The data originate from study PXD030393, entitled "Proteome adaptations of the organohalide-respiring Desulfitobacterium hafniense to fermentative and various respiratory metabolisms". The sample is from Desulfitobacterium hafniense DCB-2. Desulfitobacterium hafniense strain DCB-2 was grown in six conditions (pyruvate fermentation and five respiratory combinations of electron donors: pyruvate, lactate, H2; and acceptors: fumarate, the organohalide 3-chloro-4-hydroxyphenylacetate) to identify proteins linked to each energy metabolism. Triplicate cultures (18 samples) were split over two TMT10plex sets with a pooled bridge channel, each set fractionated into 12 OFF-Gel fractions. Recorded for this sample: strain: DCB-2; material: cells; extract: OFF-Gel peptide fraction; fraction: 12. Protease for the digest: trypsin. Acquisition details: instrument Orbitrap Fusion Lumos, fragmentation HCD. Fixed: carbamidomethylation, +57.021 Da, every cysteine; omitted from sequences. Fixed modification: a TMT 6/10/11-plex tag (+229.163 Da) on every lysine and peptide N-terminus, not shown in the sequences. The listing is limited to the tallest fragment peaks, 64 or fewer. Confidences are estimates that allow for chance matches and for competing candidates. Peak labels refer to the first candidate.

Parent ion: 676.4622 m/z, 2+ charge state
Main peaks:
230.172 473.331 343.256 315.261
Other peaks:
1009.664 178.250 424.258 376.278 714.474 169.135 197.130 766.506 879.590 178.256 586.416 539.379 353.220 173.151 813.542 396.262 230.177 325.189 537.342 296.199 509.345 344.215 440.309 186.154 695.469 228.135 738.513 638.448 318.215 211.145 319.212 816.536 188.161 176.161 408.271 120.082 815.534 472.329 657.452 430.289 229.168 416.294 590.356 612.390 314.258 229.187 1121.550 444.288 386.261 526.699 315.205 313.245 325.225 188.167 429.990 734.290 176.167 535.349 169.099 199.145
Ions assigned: internal PV-CO at 169.135; internal PV at 197.130; internal VV at 199.145; internal IP at 211.145; internal VGA at 228.135; intact tag at 230.172; internal PVV at 296.199; a1 at 315.261; b1 at 343.256; internal PVVG at 353.220; y1 at 376.278; internal PVVGA at 424.258; b2 at 440.309; y2 at 473.331; internal PVVGAI at 537.342; b3 at 539.379; y3 at 586.416; b4 at 638.448; y4 at 657.452; b5 at 695.469; y5 at 714.474; a6 at 738.513; b6 at 766.506; y6 at 813.542; b7 at 879.590; y8 at 1009.664
First choice: IPVVGAIPK
Confidence: confident
Also possible: n/a
PTMs: only the fixed ones
Molecular formula: C59[13C]8H116N12[15N]2O14
Monoisotopic mass: 1350.9005 Da
Precursor error: +6.9 ppm
Intensity explained: 78%
Protein match: Cobyrinate a,c-diamide synthase (cbiA, B8G0R1)
Protein's organism: Desulfitobacterium hafniense
Precursor neutral mass: 1350.910 Da